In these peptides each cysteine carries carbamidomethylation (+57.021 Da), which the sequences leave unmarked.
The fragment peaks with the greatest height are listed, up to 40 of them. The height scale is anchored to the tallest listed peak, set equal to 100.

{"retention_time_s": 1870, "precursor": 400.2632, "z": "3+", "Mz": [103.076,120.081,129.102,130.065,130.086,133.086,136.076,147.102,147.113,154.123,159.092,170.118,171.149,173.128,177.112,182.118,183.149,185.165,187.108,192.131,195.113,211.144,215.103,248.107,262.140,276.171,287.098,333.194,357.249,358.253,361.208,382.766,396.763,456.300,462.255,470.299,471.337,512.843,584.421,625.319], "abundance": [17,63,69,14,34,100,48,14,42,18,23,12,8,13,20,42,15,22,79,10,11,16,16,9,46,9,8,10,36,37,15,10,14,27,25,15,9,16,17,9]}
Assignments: 120.081 [imm(F)], 129.102 [y1-H2O], 130.086 [y1-NH3], 147.113 [y1], 396.763 [b6 2+], 470.299 [b7 2+]
Assignment: (carb)-RIIRPIFLK [doubtful, 30%]

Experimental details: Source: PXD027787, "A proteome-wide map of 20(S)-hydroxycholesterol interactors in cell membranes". Origin (species): Mus musculus. Conditions of this sample: strain: NIH3T3; material: cell lysate; extract: biotinylated 20(S)-hydroxycholesterol probe pulldown. The proteins were cleaved with trypsin. MS2 fragmentation method: HCD.